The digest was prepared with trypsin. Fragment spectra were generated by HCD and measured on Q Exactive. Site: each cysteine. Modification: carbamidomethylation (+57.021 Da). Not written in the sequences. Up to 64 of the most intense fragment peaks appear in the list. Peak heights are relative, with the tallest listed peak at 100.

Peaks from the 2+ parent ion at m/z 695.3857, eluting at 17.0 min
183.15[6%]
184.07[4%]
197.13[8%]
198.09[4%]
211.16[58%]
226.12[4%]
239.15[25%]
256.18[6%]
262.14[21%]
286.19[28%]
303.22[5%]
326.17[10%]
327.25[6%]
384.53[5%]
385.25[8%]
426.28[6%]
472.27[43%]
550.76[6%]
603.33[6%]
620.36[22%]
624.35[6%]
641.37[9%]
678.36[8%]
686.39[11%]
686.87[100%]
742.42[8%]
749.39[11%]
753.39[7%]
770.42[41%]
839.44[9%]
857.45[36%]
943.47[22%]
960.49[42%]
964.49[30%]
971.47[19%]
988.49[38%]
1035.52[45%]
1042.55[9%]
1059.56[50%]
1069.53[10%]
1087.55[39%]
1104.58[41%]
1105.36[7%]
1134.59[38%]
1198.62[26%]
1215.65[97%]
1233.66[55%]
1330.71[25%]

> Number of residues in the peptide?
The peptide has 12 residues.

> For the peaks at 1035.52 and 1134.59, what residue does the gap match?
The spacing comes out at 99.07. That corresponds to valine (V), residue mass 99.07.

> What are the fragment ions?
b2-NH3	239.15
b2	256.18
y2-NH3	286.19
y2	303.22
a3	327.25
y3-NH3	385.25
b4	426.28
y5-NH3	603.33
y5	620.36
b6-NH3	624.35
b6	641.37
precursor-H2O 2+	686.39
precursor-NH3 2+	686.87
a7	742.42
y6	749.39
b7-NH3	753.39
b7	770.42
b8-H2O	839.44
b8	857.45
a9	960.49
y8	964.49
b9-NH3	971.47
b9	988.49
y9	1035.52
a10	1059.56
b10-H2O	1069.53
b10	1087.55
y10	1134.59
b11-NH3	1198.62
b11	1215.65
y11	1233.66

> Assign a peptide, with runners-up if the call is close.
- RVVASQESMVKR (confident)